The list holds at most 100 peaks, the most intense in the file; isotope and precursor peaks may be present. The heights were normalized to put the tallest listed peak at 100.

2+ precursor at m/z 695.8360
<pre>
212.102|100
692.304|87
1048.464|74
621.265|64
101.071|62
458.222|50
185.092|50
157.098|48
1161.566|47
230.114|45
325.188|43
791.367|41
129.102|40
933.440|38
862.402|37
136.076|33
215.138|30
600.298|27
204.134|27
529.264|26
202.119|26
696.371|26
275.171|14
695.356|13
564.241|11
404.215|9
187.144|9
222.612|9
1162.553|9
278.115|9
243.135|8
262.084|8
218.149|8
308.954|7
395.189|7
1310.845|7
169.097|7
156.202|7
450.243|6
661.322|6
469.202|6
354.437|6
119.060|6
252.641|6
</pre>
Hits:
  [+57.0215]-ATLDAAVAGC[+57.0215]EAGK, probability 0.70
  something unlisted, probability 0.30
Measured neutral mass: 1389.657 Da
Peak identities: 204.13 [y2], 275.17 [y3], 404.22 [y4], 564.24 [y5], 621.27 [y6], 692.30 [y7], 791.37 [y8], 862.40 [y9], 933.44 [y10], 1048.46 [y11], 1161.57 [y12], 230.11 [b2], 458.22 [b4], 529.26 [b5], 600.30 [b6], 129.10 [y1-H2O], 212.10 [b2-H2O], 325.19 [b3-H2O], 101.07 [a1], 202.12 [a2], 187.14 [int TL-CO], 215.14 [int TL]

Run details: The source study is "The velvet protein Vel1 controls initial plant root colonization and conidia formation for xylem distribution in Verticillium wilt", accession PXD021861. The biological source of the sample is Verticillium dahliae JR2. Recorded for this sample: strain: JR2; material: mycelium; medium: potato dextrose medium; time: 72 h growth; extract: GFP-Trap affinity pull-down. Peptides were produced with trypsin as the protease. Instrument: Q Exactive HF. Note that fragments of known charge are reported as if singly charged.